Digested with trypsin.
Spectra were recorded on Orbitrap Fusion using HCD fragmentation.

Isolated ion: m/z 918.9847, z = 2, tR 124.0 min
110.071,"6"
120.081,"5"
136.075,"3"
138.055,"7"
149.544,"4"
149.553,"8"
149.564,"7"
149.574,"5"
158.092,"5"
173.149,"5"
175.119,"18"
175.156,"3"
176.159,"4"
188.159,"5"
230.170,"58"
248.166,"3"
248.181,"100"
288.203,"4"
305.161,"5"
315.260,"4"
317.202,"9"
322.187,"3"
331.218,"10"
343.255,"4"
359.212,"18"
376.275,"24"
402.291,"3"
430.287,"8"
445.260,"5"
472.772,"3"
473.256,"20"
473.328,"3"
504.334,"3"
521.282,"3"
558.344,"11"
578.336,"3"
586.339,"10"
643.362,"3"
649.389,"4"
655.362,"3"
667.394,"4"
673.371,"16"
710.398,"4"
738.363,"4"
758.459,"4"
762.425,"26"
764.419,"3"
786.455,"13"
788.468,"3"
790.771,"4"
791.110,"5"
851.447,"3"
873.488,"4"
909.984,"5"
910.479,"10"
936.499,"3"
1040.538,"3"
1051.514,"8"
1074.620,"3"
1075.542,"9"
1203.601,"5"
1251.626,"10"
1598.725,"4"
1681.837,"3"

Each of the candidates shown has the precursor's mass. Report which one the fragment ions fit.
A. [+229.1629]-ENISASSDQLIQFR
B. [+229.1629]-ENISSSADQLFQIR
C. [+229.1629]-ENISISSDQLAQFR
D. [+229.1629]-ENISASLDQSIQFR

Choose C, [+229.1629]-ENISISSDQLAQFR.

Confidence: 99%
What each peak is:
120.081,imm. F
158.092,y1-NH3
175.119,y1
230.170,cleaved tag
305.161,y2-NH3
322.187,y2
331.218,a1
359.212,b1
445.260,a2
473.256,b2
521.282,y4
558.344,a3
586.339,b3
655.362,b4-H2O
673.371,b4
758.459,a5
762.425,y6
786.455,b5
873.488,b6
909.984,prec-H2O^2
910.479,prec-NH3^2
1051.514,y9
1075.542,b8
1203.601,b9
1251.626,y11